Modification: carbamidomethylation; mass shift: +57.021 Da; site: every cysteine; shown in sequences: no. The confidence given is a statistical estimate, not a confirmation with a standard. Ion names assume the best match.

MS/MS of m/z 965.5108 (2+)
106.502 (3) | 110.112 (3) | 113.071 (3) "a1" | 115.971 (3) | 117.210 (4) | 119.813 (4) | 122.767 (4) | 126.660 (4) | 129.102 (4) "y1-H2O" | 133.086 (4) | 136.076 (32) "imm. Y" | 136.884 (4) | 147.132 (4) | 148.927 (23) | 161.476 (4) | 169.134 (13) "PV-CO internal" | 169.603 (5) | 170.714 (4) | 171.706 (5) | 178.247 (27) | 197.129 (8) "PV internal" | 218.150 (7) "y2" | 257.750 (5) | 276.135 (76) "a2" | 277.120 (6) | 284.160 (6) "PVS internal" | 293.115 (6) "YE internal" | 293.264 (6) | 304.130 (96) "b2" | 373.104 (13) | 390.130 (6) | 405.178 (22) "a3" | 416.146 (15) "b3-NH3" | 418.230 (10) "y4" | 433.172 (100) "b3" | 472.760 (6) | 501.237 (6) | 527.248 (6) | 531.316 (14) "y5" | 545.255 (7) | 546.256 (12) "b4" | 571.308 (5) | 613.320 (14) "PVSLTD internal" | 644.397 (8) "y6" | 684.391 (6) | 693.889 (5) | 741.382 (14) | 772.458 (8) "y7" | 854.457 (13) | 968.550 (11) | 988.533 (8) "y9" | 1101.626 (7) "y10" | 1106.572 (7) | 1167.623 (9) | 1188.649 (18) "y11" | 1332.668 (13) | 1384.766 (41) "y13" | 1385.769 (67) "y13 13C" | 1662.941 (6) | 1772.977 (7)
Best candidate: (+26.02)-NYELPVSLTDQIIAEAK
Est. probability: 85%
Mods: an acetaldehyde adduct on the N-terminus | Precursor mass error: -1.3 ppm | Intensity explained: 70% | Bonds covered: 11 of 16 | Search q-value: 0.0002 | Observed mass: 1929.007 Da | Order taken from the database: N1-Y2, P5-V6, T9-D10, A14-E15, A16-K17

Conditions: The sample was sourced from Prevotella intermedia ATCC 25611 = DSM 20706. Experimental condition: strain: ATCC 25611. The digestion used trypsin. The spectra were recorded on Orbitrap Fusion Lumos.